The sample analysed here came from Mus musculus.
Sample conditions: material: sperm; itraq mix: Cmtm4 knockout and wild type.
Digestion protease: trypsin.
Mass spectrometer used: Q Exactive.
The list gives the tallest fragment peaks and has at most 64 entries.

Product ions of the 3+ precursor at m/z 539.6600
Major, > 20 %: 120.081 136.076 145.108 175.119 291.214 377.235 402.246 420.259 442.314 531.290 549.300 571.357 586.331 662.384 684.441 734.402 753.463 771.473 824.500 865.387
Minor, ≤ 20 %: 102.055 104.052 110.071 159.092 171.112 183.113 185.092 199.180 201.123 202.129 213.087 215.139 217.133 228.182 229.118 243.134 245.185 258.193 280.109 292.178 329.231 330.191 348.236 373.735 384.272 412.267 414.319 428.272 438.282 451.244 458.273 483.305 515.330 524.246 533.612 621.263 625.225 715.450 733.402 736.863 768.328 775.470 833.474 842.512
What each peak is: 291.214 is y1, 420.259 is y2, 549.300 is y3, 662.384 is y4, 775.470 is y5, 258.193 is b1, 329.231 is b2, 442.314 is b3, 571.357 is b4, 684.441 is b5, 771.473 is b6, 842.512 is b7, 402.246 is y2-H2O, 531.290 is y3-H2O, 753.463 is b6-H2O, 824.500 is b7-H2O, 414.319 is a3, 183.113 is internal-LS-H2O, 201.123 is internal-LS, 215.139 is internal-LE-CO, 243.134 is internal-LE, 102.055 is imm. E, 145.108 is whole tag
Call: [+144.1021]-LALELSALIEEK[+144.1021]
Probability correct: 0.99
Other contenders: -
Mods: an iTRAQ 4-plex tag on the N-terminus and an iTRAQ 4-plex tag on K12
Calculated mass: 1615.9640 Da
Precursor error: -3.6 ppm
Bond coverage: 11 of 11
Source protein: Melanoma inhibitory activity protein 2 (Mia2, Q91ZV0)
Residues: 668-679
Precursor neutral mass: 1615.958 Da
Residues the ladder does not order: none